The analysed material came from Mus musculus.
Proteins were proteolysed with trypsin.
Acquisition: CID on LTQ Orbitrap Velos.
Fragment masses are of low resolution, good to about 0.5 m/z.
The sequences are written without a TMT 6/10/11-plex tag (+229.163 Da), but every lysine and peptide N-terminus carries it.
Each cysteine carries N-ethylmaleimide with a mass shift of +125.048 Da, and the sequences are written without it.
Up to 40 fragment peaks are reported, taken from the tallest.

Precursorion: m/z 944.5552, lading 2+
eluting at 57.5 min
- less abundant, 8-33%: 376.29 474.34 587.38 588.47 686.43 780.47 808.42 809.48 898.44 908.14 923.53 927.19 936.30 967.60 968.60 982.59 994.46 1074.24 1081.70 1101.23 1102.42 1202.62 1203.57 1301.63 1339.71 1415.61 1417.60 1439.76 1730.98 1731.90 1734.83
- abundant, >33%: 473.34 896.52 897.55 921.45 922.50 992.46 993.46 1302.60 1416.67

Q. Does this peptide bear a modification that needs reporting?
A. None.

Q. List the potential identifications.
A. GYTQELAPLVNPK, near certain, 99%

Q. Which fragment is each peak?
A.
y1 +K: 376.29
y2 +P: 473.34
y3 +N: 587.38
y4 +V: 686.43
y6 +PL: 896.52
y7 +A: 967.60
b5: 808.42
b6 +L: 921.45
b7 +A: 992.46
b9 +PL: 1202.62
b10 +V: 1301.63
b11 +N: 1415.61
a5: 780.47
parent-NH3++: 936.30
y2 M+1: 474.34